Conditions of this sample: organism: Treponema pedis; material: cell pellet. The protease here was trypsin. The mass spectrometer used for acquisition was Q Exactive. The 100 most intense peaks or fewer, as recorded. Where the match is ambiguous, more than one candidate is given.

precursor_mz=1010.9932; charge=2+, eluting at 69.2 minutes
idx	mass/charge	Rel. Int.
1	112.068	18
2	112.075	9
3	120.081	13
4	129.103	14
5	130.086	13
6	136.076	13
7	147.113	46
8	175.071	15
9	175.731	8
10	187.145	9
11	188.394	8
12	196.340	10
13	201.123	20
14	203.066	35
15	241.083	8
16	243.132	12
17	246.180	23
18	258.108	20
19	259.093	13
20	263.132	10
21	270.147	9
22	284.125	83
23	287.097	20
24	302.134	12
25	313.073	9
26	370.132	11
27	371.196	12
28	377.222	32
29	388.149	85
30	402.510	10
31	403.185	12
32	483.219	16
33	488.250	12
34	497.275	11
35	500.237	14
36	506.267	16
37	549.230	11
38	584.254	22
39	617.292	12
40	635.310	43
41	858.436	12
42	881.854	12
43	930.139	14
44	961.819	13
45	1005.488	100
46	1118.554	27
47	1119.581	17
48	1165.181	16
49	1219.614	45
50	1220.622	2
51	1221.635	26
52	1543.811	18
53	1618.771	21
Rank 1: DSVTGNDLTIEQIEEMVK
Estimated confidence: almost certain, 99%
Calculated monoisotopic mass: 2019.9671 Da
Mass error: +2.4 ppm
Precursor neutral mass: 2019.972 Da
Order not fixed by the main ion series: D1-S2, G5-L8, E11-I13
Fragment annotation:
129.103 → y1-H2O
130.086 → y1-NH3
147.113 → y1
175.071 → a2
201.123 → internal VT
203.066 → b2
241.083 → internal EE-H2O
243.132 → internal IE
246.180 → y2
258.108 → internal EQ
259.093 → internal EE
284.125 → b3-H2O
287.097 → internal GND
302.134 → b3
377.222 → y3
388.149 → internal TGND
403.185 → b4
488.250 → y4-H2O
500.237 → internal EQIE
506.267 → y4
617.292 → y5-H2O
635.310 → y5
858.436 → y7-H2O
1005.488 → y8
1118.554 → y9
1219.614 → y10
1220.622 → y10+i
1618.771 → y14